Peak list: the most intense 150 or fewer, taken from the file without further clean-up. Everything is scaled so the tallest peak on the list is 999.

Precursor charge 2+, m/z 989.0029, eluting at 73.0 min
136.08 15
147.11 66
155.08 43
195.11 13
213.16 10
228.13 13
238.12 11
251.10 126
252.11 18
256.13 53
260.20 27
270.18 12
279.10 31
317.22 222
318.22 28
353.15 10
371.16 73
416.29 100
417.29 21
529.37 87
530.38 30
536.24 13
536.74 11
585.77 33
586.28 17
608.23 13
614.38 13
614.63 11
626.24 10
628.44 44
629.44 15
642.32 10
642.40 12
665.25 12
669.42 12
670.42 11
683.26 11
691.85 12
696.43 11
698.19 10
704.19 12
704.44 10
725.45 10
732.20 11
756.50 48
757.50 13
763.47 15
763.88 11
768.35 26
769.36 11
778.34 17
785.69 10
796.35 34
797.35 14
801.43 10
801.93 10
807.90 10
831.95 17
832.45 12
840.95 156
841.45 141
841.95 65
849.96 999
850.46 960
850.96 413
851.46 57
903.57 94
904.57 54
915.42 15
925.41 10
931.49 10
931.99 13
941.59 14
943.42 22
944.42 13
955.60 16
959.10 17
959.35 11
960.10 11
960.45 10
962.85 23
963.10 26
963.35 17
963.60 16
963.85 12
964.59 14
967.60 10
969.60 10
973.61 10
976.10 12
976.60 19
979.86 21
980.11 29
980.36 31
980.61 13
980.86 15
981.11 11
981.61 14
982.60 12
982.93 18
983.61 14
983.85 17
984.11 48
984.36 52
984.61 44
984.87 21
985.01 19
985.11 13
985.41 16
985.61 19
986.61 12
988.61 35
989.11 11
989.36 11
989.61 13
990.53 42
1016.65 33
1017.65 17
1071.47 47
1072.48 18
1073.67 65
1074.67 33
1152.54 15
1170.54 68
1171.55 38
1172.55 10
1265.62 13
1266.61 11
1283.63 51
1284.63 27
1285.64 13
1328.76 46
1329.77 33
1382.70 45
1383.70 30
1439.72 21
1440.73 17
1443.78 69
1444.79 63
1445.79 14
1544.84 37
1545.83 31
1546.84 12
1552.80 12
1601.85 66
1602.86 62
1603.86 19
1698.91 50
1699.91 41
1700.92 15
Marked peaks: 147.11 is y1 +K; 260.20 is y2 +L; 317.22 is y3 +G; 416.29 is y4 +V; 529.37 is y5 +L; 628.44 is y6 +V; 756.50 is y7 +Q; 903.57 is y8 +F; 1016.65 is y9 +L; 1073.67 is y10 +G; 1328.76 is y13 +N[Ammonia-loss]GT; 1443.78 is y14 +D; 1544.84 is y15 +T; 1601.85 is y16 +G; 801.43 is y16^2; 1698.91 is y17 +P; 849.96 is y17^2; 931.49 is y18^2 +Y; 279.10 is b2 +DY; 840.95 is y17-H2O^2; 251.10 is a2; 155.08 is int(PG); 213.16 is int(VL); 228.13 is int(QV); 238.12 is int(PGT-H2O); 256.13 is int(PGT); 270.18 is int(LVG); 371.16 is int(PGTD); 136.08 is imm Y; 252.11 is a2+i; 318.22 is y3+i; 417.29 is y4+i; 530.38 is y5+i; 629.44 is y6+i; 757.50 is y7+i; 801.93 is y16^2+i; 841.45 is y17-H2O^2+i; 841.95 is y17-H2O^2+2i; 850.46 is y17^2+i; 850.96 is y17^2+2i; 851.46 is y17^2+3i; 904.57 is y8+i; 931.99 is y18^2+i; 1017.65 is y9+i; 1074.67 is y10+i; 1329.77 is y13+i; 1444.79 is y14+i; 1445.79 is y14+2i; 1545.83 is y15+i; 1546.84 is y15+2i; 1602.86 is y16+i; 1603.86 is y16+2i; 1699.91 is y17+i; 1700.92 is y17+2i
What it could be:
* DYPGTDN[Ammonia-loss]GTGLFQVLVGLK, 0.70

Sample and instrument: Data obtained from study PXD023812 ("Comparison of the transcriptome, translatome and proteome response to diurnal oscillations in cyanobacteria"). Species: Synechocystis sp. PCC 6803 substr. GT-I. Experimental condition: strain: PCC 6803 substrain GT-I; material: cells; medium: BG-11; setting: turbidostat photobioreactor, artificial day-night light regime, 7% CO2. Enzymatic digestion was performed using trypsin. Instrument: Q Exactive HF; fragmentation: HCD.